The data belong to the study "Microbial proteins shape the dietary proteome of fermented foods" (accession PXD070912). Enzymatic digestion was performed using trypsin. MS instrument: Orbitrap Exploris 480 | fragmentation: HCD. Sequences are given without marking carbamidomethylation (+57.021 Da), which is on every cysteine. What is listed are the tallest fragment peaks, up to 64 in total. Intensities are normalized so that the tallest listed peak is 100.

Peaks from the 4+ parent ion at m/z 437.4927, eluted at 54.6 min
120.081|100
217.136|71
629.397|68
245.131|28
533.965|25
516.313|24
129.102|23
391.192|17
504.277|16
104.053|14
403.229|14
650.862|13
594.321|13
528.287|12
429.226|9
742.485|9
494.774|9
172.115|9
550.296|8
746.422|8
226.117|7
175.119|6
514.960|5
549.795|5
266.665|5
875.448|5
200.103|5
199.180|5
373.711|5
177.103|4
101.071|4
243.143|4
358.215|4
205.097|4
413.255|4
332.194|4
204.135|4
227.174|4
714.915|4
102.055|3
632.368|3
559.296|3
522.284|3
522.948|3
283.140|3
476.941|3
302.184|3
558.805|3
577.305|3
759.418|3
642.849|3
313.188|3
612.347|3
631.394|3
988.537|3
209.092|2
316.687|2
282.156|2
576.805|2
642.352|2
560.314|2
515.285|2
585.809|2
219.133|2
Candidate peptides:
1) FGNKLAQIENKLSER: 99%
Modified residues: none
Chemical formula: C76H127N23O24
Mass error: -0.4 ppm
Intensity explained: 47%
Backbone bonds with an ion: 13 of 14
Stretches of unproven order: S13-E14
Peak annotations: Imm-F 120.081; y14 3+ 533.965; y3 391.192; y4 504.277; y11 2+ 650.862; y10 2+ 594.321; b4-H2O 429.226; y8 2+ 494.774; y9-NH3 2+ 550.296; y6 746.422; y1 175.119; y13 3+ 514.960; y9-H2O 2+ 549.795; y7 875.448; int. AQ 200.103; y6 2+ 373.711; a2 177.103; Imm-Q 101.071; int. NK 243.143; b2 205.097; y12 2+ 714.915; Imm-E 102.055; y5 632.368; y12 3+ 476.941; y9 2+ 558.805; b7 759.418; y11-NH3 2+ M+1 642.849; int. LAQ 313.188; y8 988.537; y5 2+ 316.687; y11-NH3 2+ 642.352; b5 560.314; y10-NH3 2+ 585.809